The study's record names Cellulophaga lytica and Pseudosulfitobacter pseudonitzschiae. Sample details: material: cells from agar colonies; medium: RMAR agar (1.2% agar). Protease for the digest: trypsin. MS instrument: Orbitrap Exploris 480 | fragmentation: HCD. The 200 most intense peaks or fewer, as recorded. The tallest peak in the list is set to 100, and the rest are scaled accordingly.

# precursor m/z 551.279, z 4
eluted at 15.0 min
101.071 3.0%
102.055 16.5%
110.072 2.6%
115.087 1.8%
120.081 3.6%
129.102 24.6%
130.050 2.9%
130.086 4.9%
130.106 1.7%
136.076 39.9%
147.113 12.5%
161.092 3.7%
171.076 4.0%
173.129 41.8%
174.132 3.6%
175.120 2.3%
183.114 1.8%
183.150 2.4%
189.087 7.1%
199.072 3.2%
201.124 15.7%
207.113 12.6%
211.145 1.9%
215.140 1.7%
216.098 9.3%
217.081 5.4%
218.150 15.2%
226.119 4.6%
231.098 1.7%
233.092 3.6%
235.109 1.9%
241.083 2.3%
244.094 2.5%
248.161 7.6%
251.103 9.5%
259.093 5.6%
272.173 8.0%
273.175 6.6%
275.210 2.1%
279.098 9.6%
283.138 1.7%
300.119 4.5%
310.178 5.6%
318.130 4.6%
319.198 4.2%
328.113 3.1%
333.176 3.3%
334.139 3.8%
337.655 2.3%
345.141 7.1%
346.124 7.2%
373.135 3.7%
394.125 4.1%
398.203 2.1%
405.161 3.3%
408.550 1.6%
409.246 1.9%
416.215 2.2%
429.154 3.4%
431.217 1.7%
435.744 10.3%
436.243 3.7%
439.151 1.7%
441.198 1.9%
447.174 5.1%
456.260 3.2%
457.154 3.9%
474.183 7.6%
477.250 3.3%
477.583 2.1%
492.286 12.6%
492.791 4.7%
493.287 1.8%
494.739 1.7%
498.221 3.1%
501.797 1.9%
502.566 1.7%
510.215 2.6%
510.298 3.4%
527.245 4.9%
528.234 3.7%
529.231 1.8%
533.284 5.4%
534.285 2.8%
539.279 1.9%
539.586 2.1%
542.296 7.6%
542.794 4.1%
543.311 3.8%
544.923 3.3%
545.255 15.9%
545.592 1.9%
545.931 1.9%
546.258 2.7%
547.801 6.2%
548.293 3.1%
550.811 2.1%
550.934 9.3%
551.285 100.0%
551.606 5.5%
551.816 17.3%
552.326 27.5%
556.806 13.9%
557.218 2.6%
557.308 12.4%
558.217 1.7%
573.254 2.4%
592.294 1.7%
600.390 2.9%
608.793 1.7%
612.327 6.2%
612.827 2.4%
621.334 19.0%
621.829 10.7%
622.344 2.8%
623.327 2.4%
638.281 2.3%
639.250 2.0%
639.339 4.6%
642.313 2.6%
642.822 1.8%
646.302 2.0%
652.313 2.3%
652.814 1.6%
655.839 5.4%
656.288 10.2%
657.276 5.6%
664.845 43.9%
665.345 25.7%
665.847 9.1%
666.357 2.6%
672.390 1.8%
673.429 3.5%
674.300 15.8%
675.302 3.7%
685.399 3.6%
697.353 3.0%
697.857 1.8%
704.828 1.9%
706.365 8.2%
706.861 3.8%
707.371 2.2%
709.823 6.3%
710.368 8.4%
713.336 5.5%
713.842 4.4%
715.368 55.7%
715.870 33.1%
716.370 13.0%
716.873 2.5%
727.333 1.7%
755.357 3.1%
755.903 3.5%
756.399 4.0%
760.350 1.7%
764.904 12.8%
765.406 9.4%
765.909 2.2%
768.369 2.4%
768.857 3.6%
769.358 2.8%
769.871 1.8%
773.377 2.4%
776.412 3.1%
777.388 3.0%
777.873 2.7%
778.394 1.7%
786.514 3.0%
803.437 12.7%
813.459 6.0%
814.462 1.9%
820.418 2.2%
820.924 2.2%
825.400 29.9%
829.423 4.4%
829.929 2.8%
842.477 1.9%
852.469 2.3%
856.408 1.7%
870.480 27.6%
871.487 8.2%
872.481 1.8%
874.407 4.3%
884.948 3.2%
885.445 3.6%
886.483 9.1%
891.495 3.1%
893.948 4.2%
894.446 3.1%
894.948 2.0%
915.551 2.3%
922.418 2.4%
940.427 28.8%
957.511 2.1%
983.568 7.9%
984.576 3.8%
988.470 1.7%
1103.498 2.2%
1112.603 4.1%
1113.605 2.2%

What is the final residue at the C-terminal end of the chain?
That is lysine (K).

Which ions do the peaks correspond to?
102.06 = Imm-E, 110.07 = Imm-H, 129.10 = y1-H2O, 130.09 = y1-NH3, 130.11 = y1-H2O iso1, 147.11 = y1, 161.09 = int. TS-CO, 171.08 = int. TS-H2O, 173.13 = a2, 174.13 = a2 iso1, 183.11 = b2-H2O, 189.09 = int. TS, 199.07 = int. SE-H2O, 201.12 = b2, 216.10 = int. TN, 217.08 = int. SE, 231.10 = int. EE-CO, 241.08 = int. EE-H2O, 244.09 = int. NE, 248.16 = y2, 259.09 = int. EE, 300.12 = int. TSE-H2O, 318.13 = int. TSE, 319.20 = y3, 328.11 = int. SEE-H2O, 345.14 = int. TNE, 346.12 = int. SEE, 373.14 = int. NEE, 398.20 = b4-H2O, 416.22 = b4, 435.74 = y9 2+, 436.24 = y9 2+ iso1, 447.17 = int. TSEE, 456.26 = y4, 474.18 = int. TNEE, 477.25 = y14 3+, 477.58 = y14 3+ iso1, 492.29 = y10 2+, 492.79 = y10 2+ iso1, 527.25 = b5-H2O, 528.23 = b5-NH3, 545.26 = b5, 546.26 = b5 iso1, 547.80 = y11-H2O 2+, 548.29 = y11-NH3 2+, 556.81 = y11 2+, 557.31 = y11 2+ iso1, 612.33 = y12-H2O 2+, 612.83 = y12-H2O 2+ iso1, 621.33 = y12 2+, 646.30 = a6, 652.31 = b19 3+, 655.84 = y13-H2O 2+, 656.29 = b6-H2O, 657.28 = b6-NH3, 664.85 = y13 2+, 665.35 = y13 2+ iso1, 665.85 = y13 2+ iso2, 674.30 = b6, 675.30 = b6 iso1, 685.40 = y6, 706.37 = y14-H2O 2+, 706.86 = y14-H2O 2+ iso1, 715.37 = y14 2+, 715.87 = y14 2+ iso1, 716.37 = y14 2+ iso2, 716.87 = y14 2+ iso3, 755.36 = b7-H2O, 755.90 = y15-H2O 2+, 756.40 = y15-H2O 2+ iso1, 764.90 = y15 2+, 765.41 = y15 2+ iso1, 765.91 = y15 2+ iso2, 773.38 = b7, 813.46 = y8, 814.46 = y8 iso1, 820.42 = y16-H2O 2+, 820.92 = y16-H2O 2+ iso1, 829.42 = y16 2+, 829.93 = y16 2+ iso1, 852.47 = y9-H2O, 856.41 = b8-H2O, 870.48 = y9, 871.49 = y9 iso1, 874.41 = b8, 884.95 = y17-H2O 2+, 885.45 = y17-H2O 2+ iso1, 893.95 = y17 2+, 894.45 = y17 2+ iso1, 894.95 = y17 2+ iso2, 983.57 = y10, 984.58 = y10 iso1, 1112.60 = y11, 1113.61 = y11 iso1

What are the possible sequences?
  TVTNEEVTSEELGGAKTHATK, 99%

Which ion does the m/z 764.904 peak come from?
At m/z 764.904: y15 2+, corresponding to the last 15 residues (VTSEELGGAKTHATK), charge 2+.